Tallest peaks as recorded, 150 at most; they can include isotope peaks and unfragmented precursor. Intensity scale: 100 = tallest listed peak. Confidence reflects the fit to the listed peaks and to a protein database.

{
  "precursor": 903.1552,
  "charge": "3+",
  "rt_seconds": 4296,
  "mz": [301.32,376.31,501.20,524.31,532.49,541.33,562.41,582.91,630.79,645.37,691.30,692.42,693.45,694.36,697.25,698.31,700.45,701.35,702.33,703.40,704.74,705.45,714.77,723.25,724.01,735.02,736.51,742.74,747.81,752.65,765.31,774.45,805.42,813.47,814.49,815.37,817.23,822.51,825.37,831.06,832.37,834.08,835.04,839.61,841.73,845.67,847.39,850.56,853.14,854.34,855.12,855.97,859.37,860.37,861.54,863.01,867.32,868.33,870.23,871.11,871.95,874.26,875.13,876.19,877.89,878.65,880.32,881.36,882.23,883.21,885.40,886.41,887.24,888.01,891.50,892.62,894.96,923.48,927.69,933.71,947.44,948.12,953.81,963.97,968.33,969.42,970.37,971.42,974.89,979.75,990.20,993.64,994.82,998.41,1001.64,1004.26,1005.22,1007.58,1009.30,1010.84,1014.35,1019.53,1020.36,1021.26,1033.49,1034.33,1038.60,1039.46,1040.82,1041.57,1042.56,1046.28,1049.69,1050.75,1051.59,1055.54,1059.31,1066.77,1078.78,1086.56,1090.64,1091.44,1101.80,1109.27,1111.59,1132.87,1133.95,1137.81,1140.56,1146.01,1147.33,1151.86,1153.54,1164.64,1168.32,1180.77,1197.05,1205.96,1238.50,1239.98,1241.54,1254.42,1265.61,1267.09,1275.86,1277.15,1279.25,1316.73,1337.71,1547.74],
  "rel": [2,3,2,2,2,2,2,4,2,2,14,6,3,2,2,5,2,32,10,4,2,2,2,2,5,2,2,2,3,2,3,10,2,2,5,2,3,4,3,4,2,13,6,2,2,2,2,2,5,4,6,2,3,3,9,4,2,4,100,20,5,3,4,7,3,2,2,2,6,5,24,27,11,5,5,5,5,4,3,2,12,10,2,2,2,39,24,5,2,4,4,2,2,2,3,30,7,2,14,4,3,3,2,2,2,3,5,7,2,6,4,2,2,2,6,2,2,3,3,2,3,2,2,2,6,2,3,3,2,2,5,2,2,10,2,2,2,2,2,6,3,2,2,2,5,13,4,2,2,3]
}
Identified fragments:
mz,ion
376.31,y1 +K[TMT6plex]
701.35,y3 +PC[Nethylmaleimide]
814.49,y4 +I
1041.57,y6 +NL
870.23,y10++
1009.30,y12++ +YD
691.30,b4
969.42,b6 +YD
834.08,b10++
947.44,b12++ +NL
1004.26,b13++ +I
692.42,b4 isotope
702.33,y3 isotope
815.37,y4 isotope
970.37,b6 isotope
1042.56,y6 isotope
Candidate: [TMT6plex]-AQFDYDPQK[TMT6plex]DNLIPC[Nethylmaleimide]K[TMT6plex] 0.99
PTMs: a TMT 6/10/11-plex tag on the N-terminus, a TMT 6/10/11-plex tag on K9, N-ethylmaleimide on C15 and a TMT 6/10/11-plex tag on K16
Elemental formula: C114[13C]12H194N25[15N]3O35S
Theoretical neutral mass: 2706.4296 Da
Explained intensity: 38%
Backbone bonds with an ion: 6 of 15
Source protein: 55 kDa erythrocyte membrane protein (Mpp1, P70290)
Neutral mass: 2706.444 Da
Order not shown by the fragments: A1-D4, Y5-D6, P7-D10, N11-L12, P14-C15

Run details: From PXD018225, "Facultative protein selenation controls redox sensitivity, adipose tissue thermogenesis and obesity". This one is from Mus musculus. Digestion enzyme: trypsin. Fragment spectra were generated by CID and measured on LTQ Orbitrap Velos. Fragment m/z values are accurate only to about 0.5.